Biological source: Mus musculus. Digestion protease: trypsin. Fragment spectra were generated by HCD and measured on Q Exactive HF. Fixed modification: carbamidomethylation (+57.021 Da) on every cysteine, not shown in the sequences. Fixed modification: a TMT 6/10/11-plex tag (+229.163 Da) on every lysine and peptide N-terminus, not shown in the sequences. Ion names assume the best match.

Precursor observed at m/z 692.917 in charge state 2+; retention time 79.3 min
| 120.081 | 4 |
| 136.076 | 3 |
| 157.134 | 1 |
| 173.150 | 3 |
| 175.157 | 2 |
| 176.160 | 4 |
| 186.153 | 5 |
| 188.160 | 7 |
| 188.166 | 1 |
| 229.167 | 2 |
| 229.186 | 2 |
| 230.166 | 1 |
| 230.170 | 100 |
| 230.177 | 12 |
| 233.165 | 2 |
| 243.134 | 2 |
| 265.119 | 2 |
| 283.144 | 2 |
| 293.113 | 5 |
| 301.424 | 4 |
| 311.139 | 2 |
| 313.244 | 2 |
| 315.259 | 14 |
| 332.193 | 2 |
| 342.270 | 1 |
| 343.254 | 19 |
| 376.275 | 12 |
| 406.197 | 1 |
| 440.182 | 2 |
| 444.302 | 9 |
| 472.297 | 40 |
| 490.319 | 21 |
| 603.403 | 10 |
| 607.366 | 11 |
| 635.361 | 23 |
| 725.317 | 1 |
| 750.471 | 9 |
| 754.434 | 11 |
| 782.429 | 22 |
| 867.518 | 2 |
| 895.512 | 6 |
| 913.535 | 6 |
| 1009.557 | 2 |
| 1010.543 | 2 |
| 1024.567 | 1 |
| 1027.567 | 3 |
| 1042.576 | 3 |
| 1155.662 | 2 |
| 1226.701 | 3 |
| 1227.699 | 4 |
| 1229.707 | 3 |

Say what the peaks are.
120.081 (imm F), 136.076 (imm Y), 230.170 (cleaved tag), 265.119 (int. EY-CO), 283.144 (int. YF-CO), 293.113 (int. EY), 311.139 (int. YF), 315.259 (a1), 343.254 (b1), 376.275 (y1), 440.182 (int. EYF), 444.302 (a2), 472.297 (b2), 490.319 (y2), 603.403 (y3), 607.366 (a3), 635.361 (b3), 750.471 (y4), 754.434 (a4), 782.429 (b4), 867.518 (a5), 895.512 (b5), 913.535 (y5), 1009.557 (b6), 1024.567 (y6-H2O), 1042.576 (y6)

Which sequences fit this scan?
LEYFINK
Confidence: confident
Competing matches: none

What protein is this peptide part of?
Ryanodine receptor 2 (Ryr2, E9Q401), residues 2716 to 2722.

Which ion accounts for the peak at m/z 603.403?
At m/z 603.403: y3, corresponding to the last 3 residues (INK), charge 1+.

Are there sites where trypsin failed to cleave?
Zero missed sites.